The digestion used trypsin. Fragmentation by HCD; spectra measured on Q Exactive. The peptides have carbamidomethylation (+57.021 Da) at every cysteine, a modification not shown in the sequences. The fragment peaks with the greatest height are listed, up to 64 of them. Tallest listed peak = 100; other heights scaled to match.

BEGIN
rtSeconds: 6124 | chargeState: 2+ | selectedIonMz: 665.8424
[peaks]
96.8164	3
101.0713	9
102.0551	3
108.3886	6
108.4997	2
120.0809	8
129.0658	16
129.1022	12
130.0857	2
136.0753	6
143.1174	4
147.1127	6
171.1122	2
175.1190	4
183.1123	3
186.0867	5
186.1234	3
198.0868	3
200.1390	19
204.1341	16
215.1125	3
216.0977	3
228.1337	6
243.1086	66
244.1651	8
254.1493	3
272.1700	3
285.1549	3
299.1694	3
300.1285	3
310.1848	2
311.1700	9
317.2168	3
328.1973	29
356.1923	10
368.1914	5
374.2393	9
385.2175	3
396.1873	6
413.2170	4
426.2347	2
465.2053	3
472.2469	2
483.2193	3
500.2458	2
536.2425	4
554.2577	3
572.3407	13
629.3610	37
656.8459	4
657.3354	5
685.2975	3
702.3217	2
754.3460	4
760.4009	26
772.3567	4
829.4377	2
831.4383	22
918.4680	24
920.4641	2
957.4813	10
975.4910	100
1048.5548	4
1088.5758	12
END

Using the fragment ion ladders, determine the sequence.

The neutral mass of the precursor (m/z 665.8424, 2+) is 1329.670 Da.

From the C-terminus, the y series, with water plus one proton (19.018) as its origin:
y1 147.1127: +128.0949 = K
y2 204.1341: +57.0214 = G
y3 317.2168: +113.0827 = L/I
y4 374.2393: +57.0225 = G
y6 572.3407: +198.1014 = a gap (could be P + T, in either order)
y7 629.3610: +57.0203 = G
y8 760.4009: +131.0399 = M
y9 831.4383: +71.0374 = A
y10 918.4680: +87.0297 = S
y11 975.4910: +57.0230 = G
y12 1088.5758: +113.0848 = L/I
Beyond the last y ion, up to the whole peptide (MH+): 242.10 = a gap (could be N + Q, in either order)

The b ions, taken from the N-terminus, build up from a proton (1.007):
b ion 129.0658: +128.0585 = a gap (could be Q, or A + G, in either order)
b ion 243.1086: +114.0428 = N
b ion 356.1923: +113.0837 = L/I
b ion 413.2170: +57.0247 = G
b ion 500.2458: +87.0288 = S
b ion 702.3217: +202.0759 = a gap (could be A + M, or D + S, or T + T, in either order)

These singly charged ions give only part of the sequence: <gap 128.0585>NLGSAMG<gap 198.1014>GLGK. L = Leu or Ile.

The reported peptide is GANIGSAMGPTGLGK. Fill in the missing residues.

GA weighs 128.059, for the gap of 128.0585.
PT weighs 198.100, for the gap of 198.1014.
Calculated mass 1329.671 Da; observed 1329.670 Da.

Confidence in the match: near certain
Assignments: a2 at 101.07; b2 at 129.07; y1-H2O at 129.10; y1-NH3 at 130.09; int. IG-CO at 143.12; y1 at 147.11; int. IG at 171.11; int. AN at 186.09; y2-H2O at 186.12; int. GSA-H2O at 198.09; int. NI-CO at 200.14; y2 at 204.13; a3 at 215.11; int. GSA at 216.10; int. NI at 228.13; b3 at 243.11; int. NIG at 285.15; int. ANI at 299.17; y3 at 317.22; a4 at 328.20; b4 at 356.19; y4 at 374.24; a5 at 385.22; b5-NH3 at 396.19; b5 at 413.22; int. PTGLG at 426.23; b6-NH3 at 483.22; b6 at 500.25; b7-NH3 at 554.26; y6 at 572.34; y7 at 629.36; precursor-NH3^2 at 657.34; b8-NH3 at 685.30; b8 at 702.32; y8 at 760.40; y9 at 831.44; y10 at 918.47; y11-H2O at 957.48; y11 at 975.49; y12 at 1088.58